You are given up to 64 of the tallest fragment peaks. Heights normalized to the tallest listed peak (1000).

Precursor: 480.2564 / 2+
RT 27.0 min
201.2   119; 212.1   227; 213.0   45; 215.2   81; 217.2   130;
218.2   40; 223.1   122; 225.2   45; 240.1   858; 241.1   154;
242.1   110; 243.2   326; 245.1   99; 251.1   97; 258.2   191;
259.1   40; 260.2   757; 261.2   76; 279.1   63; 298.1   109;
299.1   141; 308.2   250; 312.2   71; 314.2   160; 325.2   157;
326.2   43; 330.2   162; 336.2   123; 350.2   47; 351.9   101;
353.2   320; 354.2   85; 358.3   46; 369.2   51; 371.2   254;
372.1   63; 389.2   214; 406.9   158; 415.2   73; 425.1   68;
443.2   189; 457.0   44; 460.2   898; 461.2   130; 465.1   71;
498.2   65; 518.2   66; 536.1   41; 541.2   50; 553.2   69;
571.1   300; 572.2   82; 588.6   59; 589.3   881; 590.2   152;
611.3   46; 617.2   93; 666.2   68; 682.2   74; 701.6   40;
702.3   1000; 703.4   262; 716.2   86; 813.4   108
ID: EQLEAELK (prob. 0.90) / EQIEEALK (prob. 0.05)
The evidence is split between these peptides.
Mods: none
Mass error: +1.2 ppm
Explained intensity: 61%
Cleavages seen: 6 of 7
Protein: Acetylornithine aminotransferase (argD, P36839)
Location: 302-309
Interpreted peaks, assuming the first:
240.1,b2-H2O
243.2,y2-NH3
258.2,b2
260.2,y2
351.9,y6++
353.2,b3-H2O
371.2,b3
389.2,y3
443.2,y4-NH3
460.2,y4
461.2,y4 iso1
553.2,b5-H2O
589.3,y5
590.2,y5 iso1
682.2,b6-H2O
702.3,y6
703.4,y6 iso1
813.4,b7

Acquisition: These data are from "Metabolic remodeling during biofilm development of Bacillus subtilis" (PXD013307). Source organism: Bacillus subtilis subsp. subtilis NCIB 3610 = ATCC 6051 = DSM 10. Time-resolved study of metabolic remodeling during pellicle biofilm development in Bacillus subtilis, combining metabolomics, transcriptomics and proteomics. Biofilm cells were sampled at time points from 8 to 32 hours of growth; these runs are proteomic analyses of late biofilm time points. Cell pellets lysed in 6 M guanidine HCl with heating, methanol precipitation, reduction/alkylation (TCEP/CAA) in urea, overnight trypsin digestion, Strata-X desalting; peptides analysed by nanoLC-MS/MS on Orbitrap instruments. Experimental condition: strain: NCIB 3610; material: pellicle biofilm cells; time: 28 h. The protease here was trypsin. Fragmentation was done with HCD. Fragment tolerance: 0.5 m/z.